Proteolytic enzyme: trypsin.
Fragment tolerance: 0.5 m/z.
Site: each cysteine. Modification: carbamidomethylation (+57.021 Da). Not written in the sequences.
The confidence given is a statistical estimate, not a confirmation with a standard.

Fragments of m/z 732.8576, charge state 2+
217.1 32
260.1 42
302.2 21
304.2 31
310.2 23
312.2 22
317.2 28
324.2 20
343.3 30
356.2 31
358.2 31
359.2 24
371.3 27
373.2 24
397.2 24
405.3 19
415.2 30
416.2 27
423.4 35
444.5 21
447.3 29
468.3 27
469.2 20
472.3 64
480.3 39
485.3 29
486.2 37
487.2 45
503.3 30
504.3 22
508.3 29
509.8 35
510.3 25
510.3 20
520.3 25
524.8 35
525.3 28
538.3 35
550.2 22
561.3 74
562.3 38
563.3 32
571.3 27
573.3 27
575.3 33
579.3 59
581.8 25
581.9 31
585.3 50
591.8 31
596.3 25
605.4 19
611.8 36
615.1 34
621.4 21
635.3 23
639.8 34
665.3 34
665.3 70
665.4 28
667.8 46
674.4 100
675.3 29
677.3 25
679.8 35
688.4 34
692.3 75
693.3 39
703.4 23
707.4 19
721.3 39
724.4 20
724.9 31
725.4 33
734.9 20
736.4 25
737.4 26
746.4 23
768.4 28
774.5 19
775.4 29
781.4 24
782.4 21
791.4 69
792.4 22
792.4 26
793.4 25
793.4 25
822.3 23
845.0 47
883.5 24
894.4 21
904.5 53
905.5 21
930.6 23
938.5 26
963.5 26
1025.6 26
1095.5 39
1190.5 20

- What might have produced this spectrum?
  HYDYLVIGGGSGGVA
Posterior probability: 0.99

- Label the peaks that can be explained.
  b3 416.2 | y6 447.3 | y7 504.3 | y8 561.3 | b4 579.3 | y9 674.4 | y9 13C 675.3 | b5 692.3 | b5 13C 693.3 | b6 791.4 | b6 13C 792.4 | b7 904.5 | b7 13C 905.5